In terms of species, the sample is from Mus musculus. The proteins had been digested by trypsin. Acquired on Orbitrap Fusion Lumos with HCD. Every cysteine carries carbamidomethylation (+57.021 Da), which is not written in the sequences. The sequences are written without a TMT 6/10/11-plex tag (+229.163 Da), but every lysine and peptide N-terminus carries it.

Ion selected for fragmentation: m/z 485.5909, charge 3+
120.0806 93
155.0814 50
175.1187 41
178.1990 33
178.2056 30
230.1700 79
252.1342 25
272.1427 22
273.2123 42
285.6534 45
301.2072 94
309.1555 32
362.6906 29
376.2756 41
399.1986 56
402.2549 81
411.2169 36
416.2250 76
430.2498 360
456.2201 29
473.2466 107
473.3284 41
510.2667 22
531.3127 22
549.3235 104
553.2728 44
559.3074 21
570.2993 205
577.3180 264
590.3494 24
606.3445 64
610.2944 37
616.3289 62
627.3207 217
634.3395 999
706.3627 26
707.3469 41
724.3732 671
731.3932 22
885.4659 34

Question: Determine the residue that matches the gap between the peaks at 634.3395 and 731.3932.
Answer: The residue matching the gap of 97.0537 is proline (P), residue mass 97.0528.

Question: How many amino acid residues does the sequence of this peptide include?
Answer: Number of residues: 13.

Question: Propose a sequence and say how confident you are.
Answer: AEFGPPGPGPGSR (99%)

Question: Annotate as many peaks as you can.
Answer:
immonium F: 120.08
GP internal: 155.08
y1: 175.12
whole tag: 230.17
GPP internal: 252.13
a1: 273.21
y6 2+: 285.65
b1: 301.21
GPPG internal: 309.16
y8 2+: 362.69
y4-NH3: 399.20
a2: 402.25
y9 2+: 411.22
y4: 416.23
b2: 430.25
y5-NH3: 456.22
y5: 473.25
a3: 549.32
y6-NH3: 553.27
b3-H2O: 559.31
y6: 570.30
b3: 577.32
a4: 606.34
y7-NH3: 610.29
b4-H2O: 616.33
y7: 627.32
b4: 634.34
y8-H2O: 706.36
y8-NH3: 707.35
y8: 724.37
b5: 731.39
b7: 885.47

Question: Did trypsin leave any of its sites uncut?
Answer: No, none.